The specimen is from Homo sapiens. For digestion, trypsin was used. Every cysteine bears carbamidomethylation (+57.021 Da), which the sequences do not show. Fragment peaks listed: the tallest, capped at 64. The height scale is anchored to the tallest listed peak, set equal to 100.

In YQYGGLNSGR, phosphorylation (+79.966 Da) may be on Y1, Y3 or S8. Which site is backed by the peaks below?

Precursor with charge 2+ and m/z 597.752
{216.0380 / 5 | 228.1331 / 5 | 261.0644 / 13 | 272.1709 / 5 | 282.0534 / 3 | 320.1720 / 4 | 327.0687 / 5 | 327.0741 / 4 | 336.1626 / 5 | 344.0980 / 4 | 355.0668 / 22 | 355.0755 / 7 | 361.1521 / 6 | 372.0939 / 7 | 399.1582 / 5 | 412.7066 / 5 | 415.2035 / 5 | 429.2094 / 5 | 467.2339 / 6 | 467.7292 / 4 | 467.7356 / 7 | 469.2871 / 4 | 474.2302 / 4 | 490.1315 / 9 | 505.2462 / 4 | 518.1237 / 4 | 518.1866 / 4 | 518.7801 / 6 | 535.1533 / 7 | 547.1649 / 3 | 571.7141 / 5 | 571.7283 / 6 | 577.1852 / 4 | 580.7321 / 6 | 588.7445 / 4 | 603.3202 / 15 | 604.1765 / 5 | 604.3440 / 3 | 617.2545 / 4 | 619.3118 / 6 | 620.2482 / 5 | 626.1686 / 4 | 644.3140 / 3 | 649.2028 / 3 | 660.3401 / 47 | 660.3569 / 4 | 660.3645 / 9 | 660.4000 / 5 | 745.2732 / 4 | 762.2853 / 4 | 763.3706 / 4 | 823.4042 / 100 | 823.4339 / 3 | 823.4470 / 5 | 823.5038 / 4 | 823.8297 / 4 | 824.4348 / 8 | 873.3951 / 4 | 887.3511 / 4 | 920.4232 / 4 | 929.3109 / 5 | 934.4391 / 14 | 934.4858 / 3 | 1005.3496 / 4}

The modification is on Y1: Y(ph)QYGGLNSGR. The ion evidence from b2 at 372.0939 and y8 at 823.4042 matches a modified Y1 and not a modification on Y3. Modification at Y1 explains y6 at 603.3202, y7 at 660.3401 and y8 at 823.4042; modification at S8 does not.

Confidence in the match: 99%
Fragment ions: y8 823.4042 | y7 660.3401 | b2-NH3 355.0668 | y6 603.3202 | y9-NH3 934.4391 | b2 372.0939 | b3 535.1533 | y9-H2O++ 467.2339 | y4-H2O 415.2035 | int LN 228.1331 | a2 344.0980 | p-H2O++ 588.7445 | b6 762.2853 | b5 649.2028